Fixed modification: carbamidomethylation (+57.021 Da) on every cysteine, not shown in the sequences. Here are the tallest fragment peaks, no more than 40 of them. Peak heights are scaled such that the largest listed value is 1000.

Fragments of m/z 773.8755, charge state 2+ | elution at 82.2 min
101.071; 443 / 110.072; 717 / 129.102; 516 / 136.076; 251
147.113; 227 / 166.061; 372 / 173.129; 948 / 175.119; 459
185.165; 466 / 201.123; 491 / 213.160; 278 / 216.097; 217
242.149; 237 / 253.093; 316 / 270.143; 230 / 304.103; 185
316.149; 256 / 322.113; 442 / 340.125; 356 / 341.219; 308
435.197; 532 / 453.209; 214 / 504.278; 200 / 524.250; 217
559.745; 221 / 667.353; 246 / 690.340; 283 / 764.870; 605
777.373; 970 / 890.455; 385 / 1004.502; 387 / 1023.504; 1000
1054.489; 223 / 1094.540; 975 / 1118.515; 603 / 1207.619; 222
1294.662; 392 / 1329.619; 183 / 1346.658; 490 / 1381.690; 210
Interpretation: [Formyl]-HSSLAGCQIINYR
ID confidence: fairly high
Modifications: formylation on the N-terminus
Theoretical neutral mass: 1545.7358 Da
Explained intensity: 61%
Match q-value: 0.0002
Neutral mass: 1545.736 Da
Marked peaks:
mz,ion
101.071,Q immonium
110.072,H immonium
136.076,Y immonium
166.061,b1
173.129,internal SL-CO
175.119,y1
201.123,internal SL
242.149,internal QI
253.093,b2
322.113,b3-H2O
340.125,b3
341.219,internal IIN
435.197,b4-H2O
453.209,b4
504.278,internal IINY
524.250,b5
764.870,prec-H2O++
1023.504,y8
1094.540,y9
1207.619,y10
1294.662,y11
1381.690,y12

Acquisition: Sample organism: Mus musculus. Cleaved with trypsin.